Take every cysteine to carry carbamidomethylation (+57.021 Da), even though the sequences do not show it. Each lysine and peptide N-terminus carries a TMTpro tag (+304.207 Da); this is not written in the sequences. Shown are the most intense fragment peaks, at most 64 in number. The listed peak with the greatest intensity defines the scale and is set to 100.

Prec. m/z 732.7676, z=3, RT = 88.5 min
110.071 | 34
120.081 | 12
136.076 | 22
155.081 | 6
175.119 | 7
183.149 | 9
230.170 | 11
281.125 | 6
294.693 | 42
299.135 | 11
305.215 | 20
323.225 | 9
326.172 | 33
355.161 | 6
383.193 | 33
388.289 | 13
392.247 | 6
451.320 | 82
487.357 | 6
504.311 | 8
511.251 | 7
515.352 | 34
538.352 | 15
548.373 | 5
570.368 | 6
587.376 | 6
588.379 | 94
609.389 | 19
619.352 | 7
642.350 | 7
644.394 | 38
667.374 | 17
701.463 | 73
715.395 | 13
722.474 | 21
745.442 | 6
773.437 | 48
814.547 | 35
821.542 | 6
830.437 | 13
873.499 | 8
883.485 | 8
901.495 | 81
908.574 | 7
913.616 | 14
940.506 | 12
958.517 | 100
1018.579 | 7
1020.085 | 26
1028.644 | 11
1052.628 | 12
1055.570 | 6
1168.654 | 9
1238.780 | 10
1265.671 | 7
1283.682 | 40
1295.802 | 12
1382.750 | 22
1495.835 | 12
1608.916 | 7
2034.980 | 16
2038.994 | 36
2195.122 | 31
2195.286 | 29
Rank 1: PIEEQGPLDVIIHK - 0.99
Precursor error: -0.1 ppm
Intensity explained: 69%
Backbone bonds with an ion: 12 of 13
Precursor neutral mass: 2195.281 Da
Order taken from the database: P1-I2
Peak assignments: 451.320 y_1, 588.379 y_2, 294.693 y_2^2+, 701.463 y_3, 814.547 y_4, 913.616 y_5, 1028.644 y_6, 1238.780 y_8, 1295.802 y_9, 515.352 b_2, 644.394 b_3, 773.437 b_4, 901.495 b_5, 958.517 b_6, 1055.570 b_7, 1168.654 b_8, 1283.682 b_9, 1382.750 b_10, 1495.835 b_11, 1608.916 b_12, 873.499 b_13^2+, 570.368 y_2-H2O, 883.485 b_5-H2O, 940.506 b_6-H2O, 1265.671 b_9-H2O, 487.357 a_2, 745.442 a_4, 155.081 internal GP, 326.172 internal PLD, 383.193 internal GPLD, 110.071 imm H, 305.215 intact tag

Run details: organism=Rattus norvegicus. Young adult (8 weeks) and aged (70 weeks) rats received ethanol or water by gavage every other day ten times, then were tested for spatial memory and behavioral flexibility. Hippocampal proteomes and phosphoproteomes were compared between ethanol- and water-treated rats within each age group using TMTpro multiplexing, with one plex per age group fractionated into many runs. Recorded for this sample: material: hippocampus; time: young adult (8 weeks old at start); tmt mix: ethanol gavage and water gavage rats; fraction: 1. Proteolysis: trypsin. Tandem mass spectra were obtained on Q Exactive HF.